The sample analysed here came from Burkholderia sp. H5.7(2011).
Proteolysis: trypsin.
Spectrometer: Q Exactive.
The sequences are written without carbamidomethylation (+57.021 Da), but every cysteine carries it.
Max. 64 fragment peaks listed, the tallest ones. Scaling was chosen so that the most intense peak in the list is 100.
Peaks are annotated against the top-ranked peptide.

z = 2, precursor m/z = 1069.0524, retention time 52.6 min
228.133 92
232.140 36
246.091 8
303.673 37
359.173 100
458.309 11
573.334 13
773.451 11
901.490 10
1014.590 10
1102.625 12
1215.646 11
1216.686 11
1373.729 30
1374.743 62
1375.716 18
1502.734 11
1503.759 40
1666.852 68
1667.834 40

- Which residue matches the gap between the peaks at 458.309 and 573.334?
  The difference is 115.025, which corresponds to aspartate (D), residue mass 115.027.

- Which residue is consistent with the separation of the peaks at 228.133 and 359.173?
  Spacing 131.040 -> methionine (M), residue mass 131.040.

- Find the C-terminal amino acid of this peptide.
  Arginine (R).

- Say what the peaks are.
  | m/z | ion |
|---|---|
| 232.14 | y_2 |
| 458.31 | y_4 |
| 573.33 | y_5 |
| 773.45 | y_7 |
| 1014.59 | y_9 |
| 1215.65 | y_11 |
| 1373.73 | y_13 |
| 228.13 | b_2 |
| 359.17 | b_3 |
| 246.09 | internal NM |

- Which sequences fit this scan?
  INMIYEGTNSIQSLDLLGR, 99%

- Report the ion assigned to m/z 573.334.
  The m/z 573.334 peak is y_5, meaning the last 5 residues (DLLGR), charge 1+.

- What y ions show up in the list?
  y2, y4, y5, y7, y9, y11 and y13.

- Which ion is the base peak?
  Peak m/z 359.173 -> b_3: the first 3 residues (INM), charge 1+.